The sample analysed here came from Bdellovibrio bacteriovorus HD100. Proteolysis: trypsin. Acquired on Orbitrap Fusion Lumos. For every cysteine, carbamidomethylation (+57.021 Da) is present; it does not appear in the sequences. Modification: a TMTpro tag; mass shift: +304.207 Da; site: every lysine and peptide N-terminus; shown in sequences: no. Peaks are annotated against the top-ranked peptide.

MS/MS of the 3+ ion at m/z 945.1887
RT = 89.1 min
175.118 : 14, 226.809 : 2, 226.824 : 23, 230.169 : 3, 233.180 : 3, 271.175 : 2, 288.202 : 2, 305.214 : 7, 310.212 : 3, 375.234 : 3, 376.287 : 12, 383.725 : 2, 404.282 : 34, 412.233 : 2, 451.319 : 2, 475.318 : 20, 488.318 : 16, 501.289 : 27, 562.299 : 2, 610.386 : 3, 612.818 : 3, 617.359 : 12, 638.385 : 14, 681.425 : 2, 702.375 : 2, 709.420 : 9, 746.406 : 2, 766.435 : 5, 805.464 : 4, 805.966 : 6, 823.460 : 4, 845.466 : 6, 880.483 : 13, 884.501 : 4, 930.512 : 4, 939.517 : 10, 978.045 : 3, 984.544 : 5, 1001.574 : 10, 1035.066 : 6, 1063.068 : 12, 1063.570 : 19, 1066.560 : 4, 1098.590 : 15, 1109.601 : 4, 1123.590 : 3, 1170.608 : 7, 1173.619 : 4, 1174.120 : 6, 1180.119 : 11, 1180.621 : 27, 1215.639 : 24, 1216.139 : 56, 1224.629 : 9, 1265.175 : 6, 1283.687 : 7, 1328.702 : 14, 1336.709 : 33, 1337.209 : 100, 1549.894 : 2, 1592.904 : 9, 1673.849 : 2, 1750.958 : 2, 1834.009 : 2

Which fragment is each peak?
[(175.118, "y1"), (288.202, "y2"), (375.234, "y3"), (488.318, "y4"), (617.359, "y5"), (746.406, "y6"), (845.466, "y7"), (1001.574, "y8"), (501.289, "y8(2+)"), (805.464, "y14(2+)"), (884.501, "y16(2+)"), (1063.068, "y20(2+)"), (1098.590, "y21(2+)"), (1180.119, "y22(2+)"), (1215.639, "y23(2+)"), (404.282, "b1"), (475.318, "b2"), (638.385, "b3"), (709.420, "b4"), (766.435, "b5"), (823.460, "b6"), (880.483, "b7"), (1066.560, "b8"), (1123.590, "b9"), (1224.629, "b10"), (1173.619, "b20(2+)"), (271.175, "y2-NH3"), (984.544, "y8-NH3"), (1170.608, "y10-NH3"), (1283.687, "y11-NH3"), (1592.904, "y14-NH3"), (1750.958, "y16-NH3"), (1265.175, "b22-NH3(2+)"), (376.287, "a1"), (610.386, "a3"), (681.425, "a4"), (939.517, "p-NH3(3+)"), (310.212, "internal-PVL"), (305.214, "whole tag"), (805.966, "y14(2+) 13C"), (1063.570, "y20(2+) 13C"), (1174.120, "b20(2+) 13C"), (1180.621, "y22(2+) 13C"), (1216.139, "y23(2+) 13C")]

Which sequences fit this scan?
  VAYAGGGWGTPVLLADRVEELSLR 0.99